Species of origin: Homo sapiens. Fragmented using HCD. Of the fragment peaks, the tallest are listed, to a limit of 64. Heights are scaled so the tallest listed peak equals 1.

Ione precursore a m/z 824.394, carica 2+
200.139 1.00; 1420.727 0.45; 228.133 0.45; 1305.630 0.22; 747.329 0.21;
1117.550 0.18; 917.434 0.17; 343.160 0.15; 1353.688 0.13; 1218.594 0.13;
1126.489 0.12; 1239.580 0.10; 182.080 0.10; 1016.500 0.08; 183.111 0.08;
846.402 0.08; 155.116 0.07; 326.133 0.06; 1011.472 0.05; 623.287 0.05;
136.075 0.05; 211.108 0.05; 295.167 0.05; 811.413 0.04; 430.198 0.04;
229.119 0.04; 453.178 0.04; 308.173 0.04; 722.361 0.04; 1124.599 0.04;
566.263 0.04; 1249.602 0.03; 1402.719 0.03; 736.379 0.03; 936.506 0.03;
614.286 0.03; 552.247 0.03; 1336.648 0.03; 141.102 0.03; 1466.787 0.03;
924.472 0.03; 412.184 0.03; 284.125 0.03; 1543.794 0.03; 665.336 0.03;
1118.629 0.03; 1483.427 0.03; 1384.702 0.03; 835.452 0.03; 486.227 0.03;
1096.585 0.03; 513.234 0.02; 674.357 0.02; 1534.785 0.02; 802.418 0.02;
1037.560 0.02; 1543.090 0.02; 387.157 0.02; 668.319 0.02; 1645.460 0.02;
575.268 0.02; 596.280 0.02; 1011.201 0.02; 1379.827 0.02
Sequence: NLDSTTVAVHGEEIY (confident, 99%)
Mods: none; Formula: C71H110N18O27; Theoretical neutral mass: 1646.7788 Da; Matched intensity: 60%; Bond coverage: 10 of 14; Protein: Cysteine and glycine-rich protein 1 (CSRP1, P21291); Protein's organism: Homo sapiens; Residues the ladder does not order: N1-L2, H10-E13
Identified fragments:
- Y immonium, 136.075
- y1+, 182.080
- a2+, 200.139
- b2-NH3+, 211.108
- b2+, 228.133
- LD internal, 229.119
- y2+, 295.167
- AVH internal, 308.173
- b3-NH3+, 326.133
- b3+, 343.160
- b4-H2O+, 412.184
- b5-H2O+, 513.234
- b13-H2O++, 668.319
- y6+, 747.329
- y7+, 846.402
- y8+, 917.434
- y9+, 1016.500
- y10+, 1117.550
- y11+, 1218.594
- y12+, 1305.630